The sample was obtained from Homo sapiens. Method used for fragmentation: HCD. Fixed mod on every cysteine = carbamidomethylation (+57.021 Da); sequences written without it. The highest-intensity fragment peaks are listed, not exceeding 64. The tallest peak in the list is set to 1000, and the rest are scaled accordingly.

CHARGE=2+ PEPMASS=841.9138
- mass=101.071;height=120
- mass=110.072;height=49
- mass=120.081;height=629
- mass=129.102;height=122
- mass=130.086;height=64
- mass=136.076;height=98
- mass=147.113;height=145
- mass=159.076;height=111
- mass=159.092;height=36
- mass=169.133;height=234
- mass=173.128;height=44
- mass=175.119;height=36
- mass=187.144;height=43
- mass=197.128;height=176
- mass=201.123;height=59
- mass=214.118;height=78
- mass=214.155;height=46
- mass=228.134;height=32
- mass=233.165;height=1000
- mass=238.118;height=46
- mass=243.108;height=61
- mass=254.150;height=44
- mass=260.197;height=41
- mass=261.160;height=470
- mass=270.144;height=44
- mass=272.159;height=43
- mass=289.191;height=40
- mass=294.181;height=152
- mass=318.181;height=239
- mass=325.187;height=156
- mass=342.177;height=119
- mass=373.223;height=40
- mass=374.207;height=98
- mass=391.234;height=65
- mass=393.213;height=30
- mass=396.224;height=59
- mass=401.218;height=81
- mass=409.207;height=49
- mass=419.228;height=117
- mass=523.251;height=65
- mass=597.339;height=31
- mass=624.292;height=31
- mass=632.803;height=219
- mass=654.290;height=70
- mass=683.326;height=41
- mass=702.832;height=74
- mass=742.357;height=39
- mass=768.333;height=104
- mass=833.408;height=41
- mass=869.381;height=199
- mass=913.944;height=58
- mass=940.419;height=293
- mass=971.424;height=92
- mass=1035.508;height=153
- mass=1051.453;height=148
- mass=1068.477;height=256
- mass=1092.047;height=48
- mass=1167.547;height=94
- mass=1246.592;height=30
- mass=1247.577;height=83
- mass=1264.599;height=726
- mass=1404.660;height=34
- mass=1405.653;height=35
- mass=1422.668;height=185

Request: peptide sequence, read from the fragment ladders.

Neutral mass 1681.813 Da (precursor m/z 841.9138, 2+).

y ions: C-terminus first, starting mass water plus a proton (19.018):
y1 147.113: +128.095 = K
y2 294.181: +147.068 = F
y3 409.207: +115.026 = D
y4 523.251: +114.044 = N
y5 654.290: +131.039 = M
y6 768.333: +114.043 = N
y7 869.381: +101.048 = T
y8 940.419: +71.038 = A
y9 1068.477: +128.058 = Q
y10 1167.547: +99.070 = V
y11 1264.599: +97.052 = P
y13 1422.668: +158.069 = a gap, perhaps A + S, or G + T
What is left from the last y ion to MH+: 260.15 = a gap, perhaps F + L/I

b series, read from the N-terminus, beginning at a proton (1.007):
b2 261.160: +260.153 = a gap, perhaps F + L/I
b3 318.181: +57.021 = G
b4 419.228: +101.047 = T

What the steps support is <gap 260.153>GTPVQATNMNDFK; they leave the rest open.

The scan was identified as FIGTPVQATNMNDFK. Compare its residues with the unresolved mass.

FI weighs 260.152, for the gap of 260.153.
Peptide mass: 1681.813 Da (calculated).

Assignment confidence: firm
What each peak is: 147.113 = y1 | 294.181 = y2 | 409.207 = y3 | 523.251 = y4 | 654.290 = y5 | 768.333 = y6 | 869.381 = y7 | 940.419 = y8 | 1068.477 = y9 | 1167.547 = y10 | 1264.599 = y11 | 632.803 = y11²⁺ | 683.326 = y12²⁺ | 1422.668 = y13 | 261.160 = b2 | 318.181 = b3 | 419.228 = b4 | 129.102 = y1-H2O | 130.086 = y1-NH3 | 1051.453 = y9-NH3 | 1246.592 = y11-H2O | 1247.577 = y11-NH3 | 624.292 = y11-NH3²⁺ | 1404.660 = y13-H2O | 702.832 = y13-H2O²⁺ | 401.218 = b4-H2O | 597.339 = b6-H2O | 233.165 = a2 | 391.234 = a4 | 833.408 = parent-NH3²⁺ | 159.076 = int(GT) | 169.133 = int(PV-CO) | 197.128 = int(PV) | 228.134 = int(VQ) | 254.150 = int(IGT-H2O) | 272.159 = int(IGT) | 325.187 = int(PVQ) | 396.224 = int(PVQA) | 101.071 = Imm-Q | 120.081 = Imm-F | 1405.653 = y13-H2O M+1